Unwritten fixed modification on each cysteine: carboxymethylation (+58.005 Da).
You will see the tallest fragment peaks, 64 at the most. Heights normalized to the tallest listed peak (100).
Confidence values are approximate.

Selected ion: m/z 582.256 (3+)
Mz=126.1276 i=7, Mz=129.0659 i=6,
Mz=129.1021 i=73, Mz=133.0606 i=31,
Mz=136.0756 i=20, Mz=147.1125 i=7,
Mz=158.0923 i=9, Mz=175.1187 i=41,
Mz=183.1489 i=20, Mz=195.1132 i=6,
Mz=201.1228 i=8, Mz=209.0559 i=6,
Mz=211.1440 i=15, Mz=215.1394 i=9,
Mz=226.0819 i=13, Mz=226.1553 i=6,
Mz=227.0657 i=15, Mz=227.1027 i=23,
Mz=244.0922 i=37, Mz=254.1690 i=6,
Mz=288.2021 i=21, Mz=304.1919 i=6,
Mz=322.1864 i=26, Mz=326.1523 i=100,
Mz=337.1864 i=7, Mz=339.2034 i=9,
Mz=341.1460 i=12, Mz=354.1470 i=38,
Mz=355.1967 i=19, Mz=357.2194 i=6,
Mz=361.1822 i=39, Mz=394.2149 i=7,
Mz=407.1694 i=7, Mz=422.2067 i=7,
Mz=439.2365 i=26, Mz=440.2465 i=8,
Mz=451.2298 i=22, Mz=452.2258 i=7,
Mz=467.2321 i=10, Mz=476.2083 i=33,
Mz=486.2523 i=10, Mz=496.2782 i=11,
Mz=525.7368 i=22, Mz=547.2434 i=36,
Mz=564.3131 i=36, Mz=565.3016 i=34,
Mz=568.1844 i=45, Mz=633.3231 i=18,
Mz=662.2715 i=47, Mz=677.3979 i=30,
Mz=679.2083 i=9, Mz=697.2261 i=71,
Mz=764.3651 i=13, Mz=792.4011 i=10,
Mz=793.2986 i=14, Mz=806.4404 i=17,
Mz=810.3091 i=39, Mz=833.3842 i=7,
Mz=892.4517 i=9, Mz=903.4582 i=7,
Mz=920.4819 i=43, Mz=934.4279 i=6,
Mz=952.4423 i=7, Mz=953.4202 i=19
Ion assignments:
y1-NH3: 158.0923
y1: 175.1187
AN(deam)G internal: 244.0922
y3: 361.1822
y4: 476.2083
b4: 486.2523
y5: 547.2434
b5: 633.3231
y6: 662.2715
b6: 764.3651
b7-H2O: 833.3842
b8-H2O: 934.4279
b8: 952.4423
Putative IDs: {"KLEDFMSTMDAN(deam)GER": 0.99}
Molecular formula: C71H113N19O28S2; Backbone bonds with an ion: 9 of 14; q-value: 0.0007; Neutral mass: 1743.746 Da; Stretches of unproven order: K1-D4, S7-T8, G13-E14

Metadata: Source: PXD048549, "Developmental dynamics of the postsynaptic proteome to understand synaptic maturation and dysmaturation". Species in the dataset: Callithrix jacchus and Mus musculus. Conditions of this sample: health: normal; time: adult; extract: postsynaptic density fraction. Enzyme: trypsin. Spectra from Q Exactive HF-X, fragmentation method HCD.